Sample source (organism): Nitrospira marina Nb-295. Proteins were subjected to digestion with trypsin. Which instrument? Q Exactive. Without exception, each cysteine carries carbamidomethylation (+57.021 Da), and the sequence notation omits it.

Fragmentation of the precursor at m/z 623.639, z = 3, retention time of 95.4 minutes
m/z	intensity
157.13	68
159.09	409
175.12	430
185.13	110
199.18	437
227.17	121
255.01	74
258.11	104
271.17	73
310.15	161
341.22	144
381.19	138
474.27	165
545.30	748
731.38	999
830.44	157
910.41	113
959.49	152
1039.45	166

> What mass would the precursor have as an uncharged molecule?
1867.895 Da, found by subtracting 1.00728 from the m/z and multiplying the difference by 3.

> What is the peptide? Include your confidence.
ATHASWQQEVWAAVER - near certain, 99%

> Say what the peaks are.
{"159.09": "imm W", "175.12": "y1", "258.11": "internal QE", "310.15": "b3", "381.19": "b4", "474.27": "y4", "545.30": "y5", "731.38": "y6", "830.44": "y7", "910.41": "b8", "959.49": "y8", "1039.45": "b9"}

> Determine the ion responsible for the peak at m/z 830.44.
The annotation at m/z 830.44 is y7, which stands for the last 7 residues (VWAAVER), charge 1+.